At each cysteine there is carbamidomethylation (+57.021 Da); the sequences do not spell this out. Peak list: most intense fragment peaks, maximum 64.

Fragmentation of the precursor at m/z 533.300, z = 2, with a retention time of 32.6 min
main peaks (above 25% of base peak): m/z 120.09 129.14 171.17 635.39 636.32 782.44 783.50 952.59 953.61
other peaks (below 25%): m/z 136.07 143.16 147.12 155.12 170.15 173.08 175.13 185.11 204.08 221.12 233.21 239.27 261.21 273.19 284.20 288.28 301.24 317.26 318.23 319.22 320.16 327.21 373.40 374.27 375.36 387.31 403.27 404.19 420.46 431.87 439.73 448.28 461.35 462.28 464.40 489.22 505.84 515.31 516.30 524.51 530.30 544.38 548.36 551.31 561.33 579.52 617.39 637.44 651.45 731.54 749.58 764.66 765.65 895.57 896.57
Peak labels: F immonium at 120.09, y1-H2O at 129.14, a2 at 143.16, y1 at 147.12, b2 at 171.17, y2 at 204.08, b3 at 284.20, y3 at 317.26, y4 at 374.27, a4 at 403.27, y9 2+ at 448.28, y5 at 461.35, precursor-H2O 2+ at 524.51, y6-H2O at 530.30, y6 at 548.36, y7-H2O at 617.39, y7 at 635.39, y7 13C at 636.32, b8 at 749.58, y8 at 782.44, y8 13C at 783.50, y9 at 895.57, y9 13C at 896.57, y10 at 952.59
Best match: IGIFSSSGIGK
Probability correct: 0.98
Molecular formula: C48H80N12O15; Calculated mass: 1064.5866 Da; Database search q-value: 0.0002; Source protein: Flagellum-specific ATP synthase (fliI, P57178); Protein positions: 191-201; Observed mass: 1064.585 Da; Order not shown by the fragments: none

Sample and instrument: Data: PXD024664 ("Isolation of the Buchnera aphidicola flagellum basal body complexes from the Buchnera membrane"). This sample is of Buchnera aphidicola str. APS (Acyrthosiphon pisum) origin. Experimental condition: strain: APS (symbiont of Acyrthosiphon pisum); material: Buchnera cells isolated from pea aphids; host: Acyrthosiphon pisum line LSR1, 4th instar. Digestion of the proteins employed trypsin. Acquired on Orbitrap Fusion. MS2 resolution: low (0.5 m/z tolerance).